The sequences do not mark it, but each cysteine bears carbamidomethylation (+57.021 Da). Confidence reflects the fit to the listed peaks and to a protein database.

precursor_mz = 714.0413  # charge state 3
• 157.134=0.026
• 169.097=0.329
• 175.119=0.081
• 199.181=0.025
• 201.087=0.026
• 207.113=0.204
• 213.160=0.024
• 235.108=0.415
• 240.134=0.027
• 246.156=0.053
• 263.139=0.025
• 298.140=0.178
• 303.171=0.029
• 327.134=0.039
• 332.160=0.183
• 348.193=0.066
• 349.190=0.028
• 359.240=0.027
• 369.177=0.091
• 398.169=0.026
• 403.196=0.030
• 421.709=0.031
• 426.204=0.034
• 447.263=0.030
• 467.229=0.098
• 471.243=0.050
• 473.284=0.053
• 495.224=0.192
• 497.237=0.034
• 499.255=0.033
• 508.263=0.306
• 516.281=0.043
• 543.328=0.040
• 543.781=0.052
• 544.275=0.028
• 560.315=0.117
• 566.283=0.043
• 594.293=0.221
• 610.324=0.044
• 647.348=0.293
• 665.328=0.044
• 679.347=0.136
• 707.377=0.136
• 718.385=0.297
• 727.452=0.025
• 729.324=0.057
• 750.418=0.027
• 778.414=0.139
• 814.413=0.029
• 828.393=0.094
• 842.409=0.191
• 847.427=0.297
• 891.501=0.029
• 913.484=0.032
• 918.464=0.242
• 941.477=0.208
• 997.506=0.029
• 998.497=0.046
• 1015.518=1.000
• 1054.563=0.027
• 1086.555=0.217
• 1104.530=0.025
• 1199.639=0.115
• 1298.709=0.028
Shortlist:
* YALPAYYVIAPAEASSNLAR | firm
PTMs: none
Chemical formula: C99H150N24O29
Intensity explained: 87%
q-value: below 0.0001
Source protein: Glutamyl-tRNA(Gln) amidotransferase subunit A (gatA, A1AZJ4)
Species: Paracoccus denitrificans
Precursor neutral mass: 2139.102 Da
Fragment matches: 175.12 is y_1 +R, 246.16 is y_2 +A, 359.24 is y_3 +L, 473.28 is y_4 +N, 560.32 is y_5 +S, 647.35 is y_6 +S, 718.39 is y_7 +A, 847.43 is y_8 +E, 918.46 is y_9 +A, 1015.52 is y_10 +P, 508.26 is y_10 2+, 1086.56 is y_11 +A, 543.78 is y_11 2+, 1199.64 is y_12 +I, 1298.71 is y_13 +V, 235.11 is b_2 +YA, 348.19 is b_3 +L, 516.28 is b_5 +PA, 679.35 is b_6 +Y, 842.41 is b_7 +Y, 941.48 is b_8 +V, 1054.56 is b_9 +I, 997.51 is y_10-H2O, 998.50 is y_10-NH3, 499.26 is y_10-H2O 2+, 207.11 is a_2, 814.41 is a_7, 913.48 is a_8, 169.10 is internal PA, 201.09 is internal AE, 213.16 is internal VI, 240.13 is internal APA, 263.14 is internal YV, 298.14 is internal PAE, 327.13 is internal YY, 332.16 is internal PAY, 369.18 is internal APAE, 398.17 is internal AYY, 426.20 is internal YYV, 447.26 is internal YVIA, 495.22 is internal PAYY, 497.24 is internal AYYV, 594.29 is internal PAYYV, 707.38 is internal PAYYVI

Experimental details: Material from Paracoccus denitrificans PD1222 was analysed. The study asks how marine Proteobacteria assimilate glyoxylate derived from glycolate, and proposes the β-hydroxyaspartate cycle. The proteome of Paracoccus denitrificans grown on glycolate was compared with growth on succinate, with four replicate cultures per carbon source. Sample details: strain: PD1222; material: cells; time: mid-exponential phase; extract: SDS lysate, tryptic peptides (SP3). The peptides come from proteins digested with trypsin. Instrument = Q Exactive.